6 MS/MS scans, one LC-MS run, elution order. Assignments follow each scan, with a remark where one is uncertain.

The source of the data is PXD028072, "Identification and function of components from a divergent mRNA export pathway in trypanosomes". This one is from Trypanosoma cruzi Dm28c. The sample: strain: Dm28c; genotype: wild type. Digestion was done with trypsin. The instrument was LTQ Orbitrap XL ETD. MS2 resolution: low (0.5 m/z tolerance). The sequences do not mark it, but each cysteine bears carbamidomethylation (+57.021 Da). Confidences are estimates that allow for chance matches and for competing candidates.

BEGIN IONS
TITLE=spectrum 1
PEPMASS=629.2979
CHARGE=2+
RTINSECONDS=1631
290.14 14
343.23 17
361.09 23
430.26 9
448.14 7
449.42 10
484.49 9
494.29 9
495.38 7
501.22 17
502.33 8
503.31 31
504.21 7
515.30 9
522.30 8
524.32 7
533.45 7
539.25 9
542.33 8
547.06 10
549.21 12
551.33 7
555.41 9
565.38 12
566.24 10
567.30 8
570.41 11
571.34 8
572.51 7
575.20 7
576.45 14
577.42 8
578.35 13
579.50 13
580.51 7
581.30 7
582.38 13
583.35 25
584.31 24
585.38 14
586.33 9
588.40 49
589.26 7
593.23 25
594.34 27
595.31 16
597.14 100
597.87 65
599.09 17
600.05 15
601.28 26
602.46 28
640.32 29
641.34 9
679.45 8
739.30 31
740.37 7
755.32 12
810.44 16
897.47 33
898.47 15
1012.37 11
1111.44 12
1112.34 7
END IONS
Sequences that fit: {"(fo)-M(ox)NASAVHGEAVK": 0.50}
Interpreted peaks: 290.14: b2, 361.09: b3, 448.14: b4, 449.42: y9^2, 501.22: b5-H2O, 503.31: y5, 504.21: y5 isotope, 601.28: b6-NH3, 640.32: y6, 641.34: y6 isotope, 739.30: y7, 740.37: y7 isotope, 755.32: b7, 810.44: y8, 897.47: y9, 898.47: y9 isotope, 1012.37: b10, 1111.44: b11, 1112.34: b11 isotope

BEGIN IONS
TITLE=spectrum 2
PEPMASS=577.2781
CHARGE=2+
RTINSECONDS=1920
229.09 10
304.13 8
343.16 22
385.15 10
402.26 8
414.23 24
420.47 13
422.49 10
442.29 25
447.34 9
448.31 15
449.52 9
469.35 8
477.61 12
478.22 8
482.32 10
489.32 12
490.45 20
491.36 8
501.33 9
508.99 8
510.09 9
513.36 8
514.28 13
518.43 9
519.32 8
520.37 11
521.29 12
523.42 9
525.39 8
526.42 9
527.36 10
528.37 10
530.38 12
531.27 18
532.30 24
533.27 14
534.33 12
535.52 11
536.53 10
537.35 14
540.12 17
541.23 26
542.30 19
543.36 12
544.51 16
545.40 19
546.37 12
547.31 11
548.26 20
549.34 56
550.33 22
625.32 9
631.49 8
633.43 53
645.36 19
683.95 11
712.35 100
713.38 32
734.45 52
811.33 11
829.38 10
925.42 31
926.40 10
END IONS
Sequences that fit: {"VENVYT(fo)STGR": 0.35, "VENVYTS(fo)TGR": 0.30, "VENVYTST(fo)GR": 0.20}
Protein's organism: Trypanosoma cruzi
Interpreted peaks (top candidate): 229.09: b2, 343.16: b3, 414.23: a4, 420.47: y4, 442.29: b4, 549.34: y5, 550.33: y5 isotope, 712.35: y6, 713.38: y6 isotope, 734.45: b6, 811.33: y7, 925.42: y8, 926.40: y8 isotope

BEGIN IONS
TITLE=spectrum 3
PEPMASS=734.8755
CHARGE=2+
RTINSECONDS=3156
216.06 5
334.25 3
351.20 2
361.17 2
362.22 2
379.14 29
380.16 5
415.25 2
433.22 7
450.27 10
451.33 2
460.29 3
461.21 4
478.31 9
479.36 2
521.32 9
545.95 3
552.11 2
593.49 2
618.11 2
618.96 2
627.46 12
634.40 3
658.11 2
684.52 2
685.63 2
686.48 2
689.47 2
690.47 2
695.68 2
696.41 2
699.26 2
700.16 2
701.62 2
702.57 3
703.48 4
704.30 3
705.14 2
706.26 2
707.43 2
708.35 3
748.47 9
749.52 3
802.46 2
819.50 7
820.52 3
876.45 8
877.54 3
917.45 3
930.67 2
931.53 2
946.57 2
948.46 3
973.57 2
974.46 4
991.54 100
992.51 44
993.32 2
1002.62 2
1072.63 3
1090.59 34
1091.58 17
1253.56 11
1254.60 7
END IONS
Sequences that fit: {"TNYVN(deam)GANIAGFVK": 0.99}
Modified residues: deamidation on N5
Chemical formula: C66H101N17O21
Matched intensity: 84%
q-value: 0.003
Protein's organism: Trypanosoma cruzi
Interpreted peaks: 216.06: b2, 351.20: a3, 361.17: b3-H2O, 362.22: b3-NH3, 379.14: b3, 380.16: b3 isotope, 433.22: y4-NH3, 450.27: y4, 451.33: y4 isotope, 460.29: b4-H2O, 461.21: b4-NH3, 478.31: b4, 479.36: b4 isotope, 521.32: y5, 545.95: y11^2, 627.46: y12^2, 634.40: y6, 748.47: y7, 749.52: y7 isotope, 802.46: y8-NH3, 819.50: y8, 820.52: y8 isotope, 876.45: y9, 877.54: y9 isotope, 931.53: b9-NH3, 948.46: b9, 974.46: y10-NH3, 991.54: y10, 992.51: y10 isotope, 1072.63: y11-H2O, 1090.59: y11, 1091.58: y11 isotope, 1253.56: y12, 1254.60: y12 isotope

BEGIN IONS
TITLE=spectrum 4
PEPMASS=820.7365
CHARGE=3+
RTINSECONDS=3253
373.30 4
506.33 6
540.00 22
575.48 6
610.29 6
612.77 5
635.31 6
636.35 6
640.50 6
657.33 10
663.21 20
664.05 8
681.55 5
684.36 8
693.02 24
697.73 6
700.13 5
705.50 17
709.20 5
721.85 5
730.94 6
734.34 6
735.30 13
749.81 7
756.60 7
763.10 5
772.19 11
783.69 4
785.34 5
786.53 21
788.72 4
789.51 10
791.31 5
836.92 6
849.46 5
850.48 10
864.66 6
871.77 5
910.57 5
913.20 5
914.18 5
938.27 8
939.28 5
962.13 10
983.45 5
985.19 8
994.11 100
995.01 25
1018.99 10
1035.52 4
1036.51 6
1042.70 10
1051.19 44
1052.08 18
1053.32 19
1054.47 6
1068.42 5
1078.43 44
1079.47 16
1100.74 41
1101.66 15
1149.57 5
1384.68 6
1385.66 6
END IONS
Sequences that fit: {"LFVNPM(ox)ATSDGKFSVDVEYAPR picked at isotope +1": 0.90}
Modified residues: oxidation on M6
Chemical formula: C110H167N27O35S
Matched intensity: 9%
Interpreted peaks: 506.33: y4, 635.31: y5, 684.36: y12^2, 734.34: y6, 756.60: b14^2, 785.34: y14^2, 789.51: b7, 849.46: y7, 913.20: b17^2, 1035.52: y9, 1149.57: b11

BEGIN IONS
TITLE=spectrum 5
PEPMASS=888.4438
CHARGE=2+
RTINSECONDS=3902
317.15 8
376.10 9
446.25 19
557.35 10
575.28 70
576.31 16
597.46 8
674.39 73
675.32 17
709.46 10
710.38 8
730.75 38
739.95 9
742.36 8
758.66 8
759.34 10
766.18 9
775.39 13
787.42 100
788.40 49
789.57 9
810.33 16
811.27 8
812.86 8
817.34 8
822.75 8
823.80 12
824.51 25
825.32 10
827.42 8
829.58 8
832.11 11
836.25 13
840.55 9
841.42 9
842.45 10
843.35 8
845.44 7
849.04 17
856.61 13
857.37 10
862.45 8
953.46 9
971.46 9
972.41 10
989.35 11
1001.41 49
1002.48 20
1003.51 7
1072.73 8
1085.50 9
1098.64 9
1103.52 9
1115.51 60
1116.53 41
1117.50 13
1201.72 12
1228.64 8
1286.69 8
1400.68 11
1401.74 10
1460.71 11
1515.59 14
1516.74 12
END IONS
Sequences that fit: {"LFDS(fo)GLNDVLVEEAAR": 0.85}
Modified residues: formylation on S4
Chemical formula: C77H122N20O28
Matched intensity: 64%
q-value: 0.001
Protein's organism: Trypanosoma cruzi
Interpreted peaks: 317.15: y3, 376.10: b3, 446.25: y4, 557.35: y5-H2O, 575.28: y5, 576.31: y5 isotope, 674.39: y6, 675.32: y6 isotope, 758.66: y14^2, 775.39: b7, 787.42: y7, 788.40: y7 isotope, 832.11: y15^2, 862.45: a8, 971.46: b9-H2O, 972.41: b9-NH3, 989.35: b9, 1001.41: y9, 1002.48: y9 isotope, 1085.50: b10-NH3, 1115.51: y10, 1116.53: y10 isotope, 1201.72: b11, 1228.64: y11, 1400.68: y13, 1401.74: y13 isotope, 1515.59: y14, 1516.74: y14 isotope

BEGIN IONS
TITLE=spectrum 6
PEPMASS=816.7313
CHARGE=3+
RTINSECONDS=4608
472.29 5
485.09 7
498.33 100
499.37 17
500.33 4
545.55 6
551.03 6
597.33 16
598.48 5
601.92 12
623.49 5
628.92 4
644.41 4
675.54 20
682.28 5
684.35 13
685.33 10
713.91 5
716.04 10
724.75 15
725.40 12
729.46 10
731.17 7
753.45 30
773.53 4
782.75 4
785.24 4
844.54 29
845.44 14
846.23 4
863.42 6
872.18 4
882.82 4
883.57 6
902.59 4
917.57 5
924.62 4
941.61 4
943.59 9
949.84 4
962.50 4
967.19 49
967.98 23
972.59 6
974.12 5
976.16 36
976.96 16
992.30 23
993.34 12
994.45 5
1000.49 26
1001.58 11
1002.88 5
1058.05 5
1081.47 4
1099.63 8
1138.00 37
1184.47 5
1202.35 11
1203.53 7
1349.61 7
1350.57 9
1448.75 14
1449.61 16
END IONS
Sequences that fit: {"(ac)-LCESSDEEPLFVGVCSVPLIR": 0.70}
Interpreted peaks: 472.29: y8^2, 498.33: y4, 499.37: y4 isotope, 597.33: y5, 598.48: y5 isotope, 601.92: b10^2, 675.54: b11^2, 684.35: y6, 724.75: b12^2, 753.45: b13^2, 844.54: y7, 845.44: y7 isotope, 882.82: b15^2, 943.59: y8, 967.19: b17-H2O^2, 976.16: b17^2, 992.30: b8, 993.34: b8 isotope, 1000.49: y9, 1001.58: y9 isotope, 1058.05: y19-H2O^2, 1099.63: y10, 1138.00: b20^2, 1184.47: b10-H2O, 1202.35: b10, 1203.53: b10 isotope, 1349.61: b11